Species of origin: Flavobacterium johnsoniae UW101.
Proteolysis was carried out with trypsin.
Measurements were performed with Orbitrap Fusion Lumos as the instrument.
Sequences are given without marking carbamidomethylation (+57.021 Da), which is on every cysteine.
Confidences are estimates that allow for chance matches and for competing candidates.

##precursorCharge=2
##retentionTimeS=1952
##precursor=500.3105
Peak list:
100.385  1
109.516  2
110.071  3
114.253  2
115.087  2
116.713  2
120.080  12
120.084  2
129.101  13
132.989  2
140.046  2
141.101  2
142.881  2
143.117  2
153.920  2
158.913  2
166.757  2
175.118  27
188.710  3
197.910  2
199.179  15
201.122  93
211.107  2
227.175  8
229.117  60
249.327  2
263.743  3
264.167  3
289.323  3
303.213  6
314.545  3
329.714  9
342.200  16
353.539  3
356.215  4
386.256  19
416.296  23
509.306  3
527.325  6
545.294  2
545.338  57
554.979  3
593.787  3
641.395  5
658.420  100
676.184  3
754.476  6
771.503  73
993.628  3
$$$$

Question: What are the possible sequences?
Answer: DLLLELKR
How sure: firm, 99%

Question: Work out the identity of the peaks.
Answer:
- 175.118: y1
- 199.179: int. LL-CO
- 201.122: a2
- 211.107: b2-H2O
- 227.175: int. LL
- 229.117: b2
- 264.167: y4-H2O 2+
- 303.213: y2
- 329.714: y5 2+
- 342.200: b3
- 356.215: int. LLE
- 386.256: y6 2+
- 416.296: y3
- 527.325: y4-H2O
- 545.338: y4
- 641.395: y5-NH3
- 658.420: y5
- 754.476: y6-NH3
- 771.503: y6